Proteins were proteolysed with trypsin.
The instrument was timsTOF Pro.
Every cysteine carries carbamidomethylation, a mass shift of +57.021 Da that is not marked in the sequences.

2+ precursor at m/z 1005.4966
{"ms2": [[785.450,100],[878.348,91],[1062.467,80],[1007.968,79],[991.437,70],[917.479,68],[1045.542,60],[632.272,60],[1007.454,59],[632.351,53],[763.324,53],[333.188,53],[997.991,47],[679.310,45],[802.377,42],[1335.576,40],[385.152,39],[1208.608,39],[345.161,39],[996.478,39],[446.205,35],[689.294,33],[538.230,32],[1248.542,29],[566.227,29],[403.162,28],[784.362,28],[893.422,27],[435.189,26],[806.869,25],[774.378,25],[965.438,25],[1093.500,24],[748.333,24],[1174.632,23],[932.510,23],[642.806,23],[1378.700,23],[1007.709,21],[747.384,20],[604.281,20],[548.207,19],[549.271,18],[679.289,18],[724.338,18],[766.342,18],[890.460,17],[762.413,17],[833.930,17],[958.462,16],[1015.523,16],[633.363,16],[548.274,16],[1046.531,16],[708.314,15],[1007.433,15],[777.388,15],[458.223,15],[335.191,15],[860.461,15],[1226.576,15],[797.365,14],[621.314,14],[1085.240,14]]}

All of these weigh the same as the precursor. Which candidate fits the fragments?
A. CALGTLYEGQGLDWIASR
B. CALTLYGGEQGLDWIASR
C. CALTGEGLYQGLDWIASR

Option C: CALTGEGLYQGLDWIASR. A count of matched b and y ions gives 9 for A, 10 for B and 15 for C.

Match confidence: 0.99
Fragment matches: 333.19 y3 | 345.16 b3 | 446.21 b4 | 632.27 b6 | 632.35 y5 | 689.29 b7 | 747.38 y6 | 774.38 y14-NH3^2+ | 784.36 b8-H2O | 802.38 b8 | 860.46 y7 | 917.48 y8 | 965.44 b9 | 996.48 prec-H2O^2+ | 1045.54 y9 | 1093.50 b10 | 1208.61 y10 | 1378.70 y12